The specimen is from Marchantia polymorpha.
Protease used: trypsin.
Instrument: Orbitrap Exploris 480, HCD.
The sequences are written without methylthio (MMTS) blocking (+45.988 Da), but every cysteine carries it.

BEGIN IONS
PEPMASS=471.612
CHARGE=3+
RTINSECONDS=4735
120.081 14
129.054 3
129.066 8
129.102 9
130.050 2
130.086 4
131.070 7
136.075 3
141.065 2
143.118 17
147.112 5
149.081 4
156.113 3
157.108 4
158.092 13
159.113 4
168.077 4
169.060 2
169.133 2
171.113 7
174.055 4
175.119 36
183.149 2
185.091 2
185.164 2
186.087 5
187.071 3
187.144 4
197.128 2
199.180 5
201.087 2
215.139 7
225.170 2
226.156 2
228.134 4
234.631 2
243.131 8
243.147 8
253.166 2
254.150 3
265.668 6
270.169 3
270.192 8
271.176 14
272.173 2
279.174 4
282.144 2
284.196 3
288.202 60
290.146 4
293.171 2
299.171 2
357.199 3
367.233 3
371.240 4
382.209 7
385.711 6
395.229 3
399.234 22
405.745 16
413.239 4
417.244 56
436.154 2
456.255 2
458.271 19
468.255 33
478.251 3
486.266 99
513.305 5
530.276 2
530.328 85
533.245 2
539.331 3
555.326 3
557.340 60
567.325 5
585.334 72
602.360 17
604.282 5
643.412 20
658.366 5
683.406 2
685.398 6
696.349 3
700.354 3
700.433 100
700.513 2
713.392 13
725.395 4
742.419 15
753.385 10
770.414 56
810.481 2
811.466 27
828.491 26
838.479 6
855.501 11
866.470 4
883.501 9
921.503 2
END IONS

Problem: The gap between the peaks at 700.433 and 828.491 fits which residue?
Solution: Gap: 128.058 | Match: glutamine (Q) | Residue mass: 128.059

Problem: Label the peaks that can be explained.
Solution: 175.119 y1, 288.202 y2, 417.244 y3, 530.328 y4, 265.668 y4++, 643.412 y5, 700.433 y6, 828.491 y7, 270.192 b2, 399.234 b3, 486.266 b4, 585.334 b5, 293.171 b5++, 713.392 b6, 357.199 b6++, 770.414 b7, 385.711 b7++, 883.501 b8, 157.108 y1-H2O, 158.092 y1-NH3, 271.176 y2-NH3, 513.305 y4-NH3, 683.406 y6-NH3, 810.481 y7-H2O, 811.466 y7-NH3, 405.745 y7-H2O++, 253.166 b2-NH3, 382.209 b3-NH3, 468.255 b4-H2O, 234.631 b4-H2O++, 567.325 b5-H2O, 753.385 b7-NH3, 866.470 b8-NH3, 371.240 a3, 458.271 a4, 557.340 a5, 685.398 a6, 742.419 a7, 855.501 a8, 143.118 internal-GL-CO, 171.113 internal-GL, 186.087 internal-QG, 215.139 internal-LE-CO, 228.134 internal-VQ, 243.131 internal-LE, 284.196 internal-GLI, 299.171 internal-QGL, 413.239 internal-GLIE

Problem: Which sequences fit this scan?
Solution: RLESVQGLIELR
Conf.: confident